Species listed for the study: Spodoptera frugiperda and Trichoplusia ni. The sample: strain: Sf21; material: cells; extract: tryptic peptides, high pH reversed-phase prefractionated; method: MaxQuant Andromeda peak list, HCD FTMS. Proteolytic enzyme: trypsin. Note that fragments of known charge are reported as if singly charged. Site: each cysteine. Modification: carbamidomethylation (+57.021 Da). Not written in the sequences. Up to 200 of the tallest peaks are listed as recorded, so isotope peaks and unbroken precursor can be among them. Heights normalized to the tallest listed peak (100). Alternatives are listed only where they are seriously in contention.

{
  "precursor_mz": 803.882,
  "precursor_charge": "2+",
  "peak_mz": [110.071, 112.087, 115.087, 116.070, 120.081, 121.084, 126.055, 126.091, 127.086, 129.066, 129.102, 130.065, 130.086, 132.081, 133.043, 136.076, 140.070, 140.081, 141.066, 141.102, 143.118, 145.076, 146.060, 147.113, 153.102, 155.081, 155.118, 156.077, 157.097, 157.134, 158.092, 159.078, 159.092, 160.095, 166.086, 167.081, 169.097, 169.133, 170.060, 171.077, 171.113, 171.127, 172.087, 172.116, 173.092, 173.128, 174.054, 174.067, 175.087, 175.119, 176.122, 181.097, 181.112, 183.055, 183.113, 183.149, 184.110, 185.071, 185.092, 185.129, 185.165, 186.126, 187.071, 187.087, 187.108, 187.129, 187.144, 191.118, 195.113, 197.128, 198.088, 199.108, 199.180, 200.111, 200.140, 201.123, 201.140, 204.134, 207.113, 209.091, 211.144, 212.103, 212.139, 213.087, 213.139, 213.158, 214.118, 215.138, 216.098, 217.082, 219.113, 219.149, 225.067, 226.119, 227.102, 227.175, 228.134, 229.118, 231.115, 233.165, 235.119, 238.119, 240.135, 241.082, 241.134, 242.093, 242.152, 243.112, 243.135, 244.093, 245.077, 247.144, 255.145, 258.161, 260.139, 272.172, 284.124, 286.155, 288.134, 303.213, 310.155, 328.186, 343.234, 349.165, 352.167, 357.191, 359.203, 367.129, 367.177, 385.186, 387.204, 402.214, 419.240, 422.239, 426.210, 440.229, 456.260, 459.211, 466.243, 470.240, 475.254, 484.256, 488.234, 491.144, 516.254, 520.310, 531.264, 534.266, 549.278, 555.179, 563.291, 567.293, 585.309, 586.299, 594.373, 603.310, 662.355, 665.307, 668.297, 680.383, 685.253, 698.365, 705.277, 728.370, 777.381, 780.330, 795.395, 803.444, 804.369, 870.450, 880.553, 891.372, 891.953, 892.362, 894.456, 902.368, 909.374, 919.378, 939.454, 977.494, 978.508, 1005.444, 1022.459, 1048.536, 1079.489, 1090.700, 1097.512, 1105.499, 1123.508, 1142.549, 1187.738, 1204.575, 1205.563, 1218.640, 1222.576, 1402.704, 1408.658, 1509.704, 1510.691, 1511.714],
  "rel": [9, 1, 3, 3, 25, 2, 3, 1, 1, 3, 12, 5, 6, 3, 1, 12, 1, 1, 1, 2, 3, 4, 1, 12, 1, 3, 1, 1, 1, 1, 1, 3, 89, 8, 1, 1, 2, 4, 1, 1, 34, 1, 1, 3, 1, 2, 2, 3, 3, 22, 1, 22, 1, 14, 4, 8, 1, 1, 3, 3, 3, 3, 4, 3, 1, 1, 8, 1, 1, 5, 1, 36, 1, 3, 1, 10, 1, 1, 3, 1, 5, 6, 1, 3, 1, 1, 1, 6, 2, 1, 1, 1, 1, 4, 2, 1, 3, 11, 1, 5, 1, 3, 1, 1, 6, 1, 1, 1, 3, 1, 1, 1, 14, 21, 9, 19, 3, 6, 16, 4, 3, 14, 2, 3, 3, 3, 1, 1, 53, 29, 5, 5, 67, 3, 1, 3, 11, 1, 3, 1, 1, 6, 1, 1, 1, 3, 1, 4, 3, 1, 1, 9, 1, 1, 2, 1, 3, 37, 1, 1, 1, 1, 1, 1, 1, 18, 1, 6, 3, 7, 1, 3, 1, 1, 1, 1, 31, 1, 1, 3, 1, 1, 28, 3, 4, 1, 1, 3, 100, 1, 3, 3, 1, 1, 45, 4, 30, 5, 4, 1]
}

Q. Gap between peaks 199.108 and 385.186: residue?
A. The separation is 186.078, consistent with tryptophan (W) at residue mass 186.079.

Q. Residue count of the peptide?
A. It contains 13 residues.

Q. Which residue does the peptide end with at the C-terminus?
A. Arginine (R)

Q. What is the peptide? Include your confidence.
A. PTWVTIEDMDFPR
Assignment confidence: secure, 99%
Close rivals: none found

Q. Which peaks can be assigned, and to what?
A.
  112.087 Imm-R-NH3
  120.081 Imm-F
  121.084 Imm-F+i
  158.092 y1-NH3
  159.092 Imm-W
  160.095 Imm-W+i
  171.113 a2
  172.116 a2+i
  173.128 internal VT-CO
  175.119 y1
  176.122 y1+i
  181.097 b2-H2O
  183.113 internal VT-H2O
  187.144 internal TI-CO
  197.128 internal TI-H2O
  199.108 b2
  200.111 b2+i
  201.123 internal VT
  215.138 internal TI
  217.082 internal ED-CO
  243.135 internal IE
  245.077 internal ED
  255.145 y2-NH3
  258.161 internal WV-CO
  260.139 internal TW-CO
  272.172 y2
  286.155 internal WV
  288.134 internal TW
  357.191 a3
  367.177 b3-H2O
  385.186 b3
  387.204 internal TWV
  402.214 y3-NH3
  419.240 y3
  456.260 a4
  459.211 internal TIED
  466.243 b4-H2O
  484.256 b4
  491.144 internal EDMD
  516.254 y4-H2O
  534.266 y4
  567.293 b5-H2O
  665.307 y5
  780.330 y6
  891.372 y7-H2O
  909.374 y7
  1022.459 y8
  1105.499 y9-H2O
  1123.508 y9
  1204.575 y10-H2O
  1222.576 y10
  1408.658 y11
  1509.704 y12